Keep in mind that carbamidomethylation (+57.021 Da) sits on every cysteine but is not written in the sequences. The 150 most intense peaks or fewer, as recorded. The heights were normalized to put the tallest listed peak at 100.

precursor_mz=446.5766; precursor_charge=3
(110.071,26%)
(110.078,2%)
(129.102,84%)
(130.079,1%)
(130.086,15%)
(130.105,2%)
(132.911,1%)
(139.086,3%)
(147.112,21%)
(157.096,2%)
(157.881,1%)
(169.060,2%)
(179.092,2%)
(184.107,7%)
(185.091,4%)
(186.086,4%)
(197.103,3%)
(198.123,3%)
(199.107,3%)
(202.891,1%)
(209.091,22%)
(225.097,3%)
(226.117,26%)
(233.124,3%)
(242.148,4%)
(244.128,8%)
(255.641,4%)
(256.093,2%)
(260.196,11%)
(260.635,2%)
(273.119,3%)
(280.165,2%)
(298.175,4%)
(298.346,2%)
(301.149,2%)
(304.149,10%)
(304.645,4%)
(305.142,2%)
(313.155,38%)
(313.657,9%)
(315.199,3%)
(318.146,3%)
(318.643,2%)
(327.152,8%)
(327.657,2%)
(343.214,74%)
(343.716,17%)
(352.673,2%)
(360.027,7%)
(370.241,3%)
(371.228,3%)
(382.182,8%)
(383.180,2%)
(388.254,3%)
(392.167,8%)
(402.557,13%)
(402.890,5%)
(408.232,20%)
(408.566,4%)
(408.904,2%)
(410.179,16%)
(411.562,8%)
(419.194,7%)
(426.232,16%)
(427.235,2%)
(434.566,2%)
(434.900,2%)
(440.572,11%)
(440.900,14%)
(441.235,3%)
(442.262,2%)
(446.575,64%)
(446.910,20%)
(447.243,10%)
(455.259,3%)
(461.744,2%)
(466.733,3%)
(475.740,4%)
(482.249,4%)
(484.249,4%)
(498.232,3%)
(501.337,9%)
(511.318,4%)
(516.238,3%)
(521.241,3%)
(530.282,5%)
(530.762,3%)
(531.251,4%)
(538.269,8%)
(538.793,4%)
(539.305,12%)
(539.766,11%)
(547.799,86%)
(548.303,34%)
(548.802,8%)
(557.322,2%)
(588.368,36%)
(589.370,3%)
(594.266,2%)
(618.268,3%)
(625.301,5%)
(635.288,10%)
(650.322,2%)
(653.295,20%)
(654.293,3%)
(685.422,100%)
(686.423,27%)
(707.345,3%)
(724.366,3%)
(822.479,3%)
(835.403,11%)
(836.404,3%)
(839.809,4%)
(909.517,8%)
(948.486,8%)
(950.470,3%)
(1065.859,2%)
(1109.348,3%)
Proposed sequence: DKGQSHPSLQLK
Chance of being right: 0.99
Close rivals: -
Theoretical neutral mass: 1336.7099 Da
Protein: Interleukin-37 (IL37, Q9NZH6)
Residues: 125-136
Species: Homo sapiens
Order taken from the database: none
Annotated peaks:
  147.112 y1+
  260.196 y2+
  388.254 y3+
  501.337 y4+
  588.368 y5+
  685.422 y6+
  343.214 y6++
  822.479 y7+
  909.517 y8+
  455.259 y8++
  547.799 y10++
  408.232 y11+++
  244.128 b2+
  301.149 b3+
  516.238 b5+
  653.295 b6+
  327.152 b6++
  419.194 b8++
  950.470 b9+
  475.740 b9++
  539.766 b10++
  129.102 y1-H2O+
  130.086 y1-NH3+
  370.241 y3-H2O+
  371.228 y3-NH3+
  538.793 y10-H2O++
  226.117 b2-H2O+
  498.232 b5-H2O+
  635.288 b6-H2O+
  318.146 b6-H2O++
  466.733 b9-H2O++
  530.762 b10-H2O++
  531.251 b10-NH3++
  625.301 a6+
  440.572 p-H2O+++
  440.900 p-NH3+++
  446.575 p+++
  157.096 internal-PS-CO
  185.091 internal-PS
  186.086 internal-GQ
  197.103 internal-SH-CO
  225.097 internal-SH
  242.148 internal-LQ
  273.119 internal-GQS
  280.165 internal-PSL-H2O
  298.175 internal-PSL
  410.179 internal-GQSH
  426.232 internal-PSLQ
  442.262 internal-SLQL
  110.071 immonium H
  130.105 y1-H2O+ isotope
  327.657 b6++ isotope
  343.716 y6++ isotope
  408.566 y11+++ isotope
  408.904 y11+++ 2nd isotope
  427.235 internal-PSLQ isotope
  441.235 p-NH3+++ isotope
  446.910 p+++ isotope
  447.243 p+++ 2nd isotope
  548.303 y10++ isotope
  548.802 y10++ 2nd isotope
  589.370 y5+ isotope
  654.293 b6+ isotope
  686.423 y6+ isotope

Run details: The specimen is from Homo sapiens. Proteins were subjected to digestion with trypsin. Fragmentation: HCD.